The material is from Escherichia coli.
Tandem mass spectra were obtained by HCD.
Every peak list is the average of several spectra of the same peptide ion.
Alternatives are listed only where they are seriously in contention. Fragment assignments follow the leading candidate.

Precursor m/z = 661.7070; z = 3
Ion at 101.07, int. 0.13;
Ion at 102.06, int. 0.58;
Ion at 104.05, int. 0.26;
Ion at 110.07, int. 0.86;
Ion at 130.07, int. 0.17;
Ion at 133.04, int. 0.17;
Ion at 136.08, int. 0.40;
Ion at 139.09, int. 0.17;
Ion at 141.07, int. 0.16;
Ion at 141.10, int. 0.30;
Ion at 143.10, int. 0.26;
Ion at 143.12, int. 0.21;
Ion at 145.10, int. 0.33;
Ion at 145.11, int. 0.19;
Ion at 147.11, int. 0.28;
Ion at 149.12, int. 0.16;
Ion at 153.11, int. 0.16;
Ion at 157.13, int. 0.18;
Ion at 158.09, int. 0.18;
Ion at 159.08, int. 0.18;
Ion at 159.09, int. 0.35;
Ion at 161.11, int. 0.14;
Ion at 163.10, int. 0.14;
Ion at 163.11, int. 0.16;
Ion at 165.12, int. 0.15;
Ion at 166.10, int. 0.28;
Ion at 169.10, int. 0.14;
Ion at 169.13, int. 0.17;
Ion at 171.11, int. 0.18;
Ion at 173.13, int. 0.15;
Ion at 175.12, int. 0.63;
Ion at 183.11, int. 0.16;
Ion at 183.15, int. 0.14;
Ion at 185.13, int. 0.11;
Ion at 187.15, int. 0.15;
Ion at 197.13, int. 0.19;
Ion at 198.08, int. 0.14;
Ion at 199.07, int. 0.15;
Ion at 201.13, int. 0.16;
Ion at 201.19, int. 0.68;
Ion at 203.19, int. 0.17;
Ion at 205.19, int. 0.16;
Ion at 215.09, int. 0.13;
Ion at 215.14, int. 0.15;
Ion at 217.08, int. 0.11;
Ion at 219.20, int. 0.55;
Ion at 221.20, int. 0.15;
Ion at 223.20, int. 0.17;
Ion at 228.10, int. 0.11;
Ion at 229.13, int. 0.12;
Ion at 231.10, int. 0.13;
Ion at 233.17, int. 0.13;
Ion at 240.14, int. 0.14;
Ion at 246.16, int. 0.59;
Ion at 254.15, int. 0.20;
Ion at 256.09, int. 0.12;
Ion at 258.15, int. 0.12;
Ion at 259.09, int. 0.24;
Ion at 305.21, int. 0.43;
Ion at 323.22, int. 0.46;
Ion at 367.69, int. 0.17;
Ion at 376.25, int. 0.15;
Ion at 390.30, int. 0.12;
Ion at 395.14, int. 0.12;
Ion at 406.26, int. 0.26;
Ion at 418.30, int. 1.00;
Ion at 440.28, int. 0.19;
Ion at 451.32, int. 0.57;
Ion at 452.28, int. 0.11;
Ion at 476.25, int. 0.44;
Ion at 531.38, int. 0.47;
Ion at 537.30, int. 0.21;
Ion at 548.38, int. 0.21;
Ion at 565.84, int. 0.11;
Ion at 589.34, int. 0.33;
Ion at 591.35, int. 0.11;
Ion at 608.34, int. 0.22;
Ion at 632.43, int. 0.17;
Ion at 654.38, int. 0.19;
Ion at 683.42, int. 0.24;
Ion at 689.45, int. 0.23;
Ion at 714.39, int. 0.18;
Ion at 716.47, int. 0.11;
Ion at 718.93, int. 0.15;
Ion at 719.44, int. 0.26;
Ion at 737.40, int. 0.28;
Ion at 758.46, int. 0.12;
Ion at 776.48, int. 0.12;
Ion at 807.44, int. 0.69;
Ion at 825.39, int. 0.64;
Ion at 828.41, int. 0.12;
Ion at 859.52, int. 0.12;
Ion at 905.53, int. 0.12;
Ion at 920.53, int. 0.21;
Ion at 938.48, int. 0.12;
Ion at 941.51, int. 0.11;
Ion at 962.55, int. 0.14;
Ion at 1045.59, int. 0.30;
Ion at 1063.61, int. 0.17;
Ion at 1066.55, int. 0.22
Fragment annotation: 418.30 b1, 807.44 y7, 175.12 y1, 246.16 y2, 102.06 imm E, 531.38 b2, 476.25 y4, 305.21 whole tag, 589.34 y5, 1045.59 b8-H2O, 689.45 b4, 920.53 y8, 158.09 y1-NH3, 632.43 b3, 1063.61 b8, 962.55 b7, 905.53 b6, 229.13 y2-NH3, 390.30 a1, 776.48 b5
Hits:
#1 [iTRAQ8plex]-ILTGSEGTLAFITEAR - 99%
Share of listed intensity explained: 29% | Bonds covered: 13 of 15 | Stretches of unproven order: A10-F11, T13-E14